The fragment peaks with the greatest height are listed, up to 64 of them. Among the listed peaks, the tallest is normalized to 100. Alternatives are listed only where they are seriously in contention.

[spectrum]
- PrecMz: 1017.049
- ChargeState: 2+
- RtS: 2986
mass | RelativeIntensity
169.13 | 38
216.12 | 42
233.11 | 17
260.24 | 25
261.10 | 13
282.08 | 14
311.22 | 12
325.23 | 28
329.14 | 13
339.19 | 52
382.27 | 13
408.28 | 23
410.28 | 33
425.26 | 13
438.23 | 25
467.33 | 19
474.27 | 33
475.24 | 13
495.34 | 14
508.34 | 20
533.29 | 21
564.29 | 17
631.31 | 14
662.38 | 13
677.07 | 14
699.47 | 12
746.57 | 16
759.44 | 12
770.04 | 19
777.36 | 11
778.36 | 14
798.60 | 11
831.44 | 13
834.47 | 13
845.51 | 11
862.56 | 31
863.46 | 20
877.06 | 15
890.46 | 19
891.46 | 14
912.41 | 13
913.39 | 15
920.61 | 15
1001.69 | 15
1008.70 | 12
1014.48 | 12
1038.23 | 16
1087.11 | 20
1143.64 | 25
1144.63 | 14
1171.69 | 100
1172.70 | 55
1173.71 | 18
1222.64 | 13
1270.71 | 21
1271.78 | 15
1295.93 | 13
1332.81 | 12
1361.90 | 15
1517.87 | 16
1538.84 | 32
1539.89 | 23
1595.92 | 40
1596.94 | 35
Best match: PAIGVGPGNVPAIIDESADIK [very high]
Modifications: none
Chemical formula: C90H149N23O30
Matched intensity: 61%
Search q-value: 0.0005
Neutral mass: 2032.083 Da
Annotated peaks: y11 1171.69, y11 13C 1172.70, b4 339.19, y16 1595.92, b2 169.13, y16 13C 1596.94, a5 410.28, y15 1538.84, b10 862.56, y2 260.24, b5 438.23, b13 1143.64, y15 13C 1539.89, y12 1270.71, y5 533.29, b10 13C 863.46, a6 467.33, y15^2 770.04, y8 890.46, a7 564.29, y12 13C 1271.78, b8-18 631.31, b6 495.34, b13 13C 1144.63, b3 282.08, y8 13C 891.46, a10 834.47, y6 662.38, y7-18 759.44, a4 311.22, b10-17 845.51, y16^2 798.60, y7 777.36

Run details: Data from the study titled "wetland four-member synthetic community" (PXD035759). Sample conditions: organism: Ruminiclostridium cellulolyticum + Desulfovibrio vulgaris + Methanospirillum hungatei + Methanosaeta concilii; strain: H10 + Hildenborough + JF-1 + GP6; material: cells (quad-culture cell pellet); medium: modified VM medium with 10 g/L cellulose. The digest was prepared with trypsin. These are HCD spectra acquired on LTQ Orbitrap Elite. Fragment masses are of low resolution, good to about 0.5 m/z.